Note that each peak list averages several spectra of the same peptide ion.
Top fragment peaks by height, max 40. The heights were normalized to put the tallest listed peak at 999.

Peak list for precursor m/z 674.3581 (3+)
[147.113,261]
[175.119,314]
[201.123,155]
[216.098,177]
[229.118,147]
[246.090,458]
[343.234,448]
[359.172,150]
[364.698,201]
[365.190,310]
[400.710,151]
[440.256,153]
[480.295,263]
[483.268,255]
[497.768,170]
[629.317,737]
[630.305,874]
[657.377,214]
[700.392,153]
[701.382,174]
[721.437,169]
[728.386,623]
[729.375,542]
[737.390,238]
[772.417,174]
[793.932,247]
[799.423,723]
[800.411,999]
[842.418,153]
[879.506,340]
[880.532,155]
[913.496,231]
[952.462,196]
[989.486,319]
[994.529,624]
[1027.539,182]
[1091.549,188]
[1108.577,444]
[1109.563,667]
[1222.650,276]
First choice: RNMIN(deam)VALNN(deam)GTLQHPVK (0.50); alternatively RN(deam)MINVALNN(deam)GTLQHPVK (0.45)
The doubt is over which residue is modified.
Interpreted peaks, assuming the first: 147.113 y1; 201.123 internal IN(deam)-CO; 229.118 internal IN(deam); 246.090 internal NM; 343.234 y3; 359.172 internal NMI; 365.190 b6++; 400.710 b7++; 440.256 y8++; 480.295 y4; 497.768 y9++; 630.305 b5; 701.382 a6; 721.437 y6; 729.375 b6; 772.417 a7; 800.411 b7; 879.506 y8; 913.496 b8; 994.529 y9; 1027.539 b9; 1091.549 y10-NH3; 1108.577 y10

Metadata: The sample under study is from Escherichia coli. Fragmentation by HCD.